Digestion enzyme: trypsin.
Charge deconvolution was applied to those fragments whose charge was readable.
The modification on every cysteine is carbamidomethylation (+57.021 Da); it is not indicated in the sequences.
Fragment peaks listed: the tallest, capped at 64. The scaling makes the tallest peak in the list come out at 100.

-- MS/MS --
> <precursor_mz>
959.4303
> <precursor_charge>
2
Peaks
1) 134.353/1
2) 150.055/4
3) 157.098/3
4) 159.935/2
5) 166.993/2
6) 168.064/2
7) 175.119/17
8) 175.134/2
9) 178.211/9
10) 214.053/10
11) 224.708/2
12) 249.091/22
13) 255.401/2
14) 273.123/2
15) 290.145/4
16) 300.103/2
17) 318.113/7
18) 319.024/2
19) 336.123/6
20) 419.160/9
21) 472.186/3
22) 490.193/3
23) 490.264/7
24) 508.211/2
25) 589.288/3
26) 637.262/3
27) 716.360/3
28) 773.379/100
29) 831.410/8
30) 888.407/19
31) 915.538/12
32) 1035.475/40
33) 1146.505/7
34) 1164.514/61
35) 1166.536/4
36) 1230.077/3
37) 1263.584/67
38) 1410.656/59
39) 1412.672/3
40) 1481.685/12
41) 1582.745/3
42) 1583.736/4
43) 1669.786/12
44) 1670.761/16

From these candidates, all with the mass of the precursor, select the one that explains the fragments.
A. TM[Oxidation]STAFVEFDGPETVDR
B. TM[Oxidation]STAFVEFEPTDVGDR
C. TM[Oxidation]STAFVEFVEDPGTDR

The answer is A, TM[Oxidation]STAFVEFDGPETVDR. Matched fragment ions of the b and y series: 16 for A, 13 for B and 13 for C.

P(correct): 99%
Peak annotations:
m/z 773.379: y_7
m/z 1263.584: y_11
m/z 1164.514: y_10
m/z 1410.656: y_12
m/z 1035.475: y_9
m/z 249.091: b_2
m/z 888.407: y_8
m/z 175.119: y_1
m/z 1669.786: y_15
m/z 1481.685: y_13
m/z 419.160: b_4-H2O
m/z 318.113: b_3-H2O
m/z 490.264: y_4
m/z 1146.505: y_10-H2O
m/z 336.123: b_3
m/z 1583.736: y_14 iso1
m/z 290.145: y_2
m/z 716.360: y_6
m/z 1582.745: y_14
m/z 490.193: b_5-H2O
m/z 637.262: b_6-H2O
m/z 508.211: b_5
m/z 273.123: y_2-NH3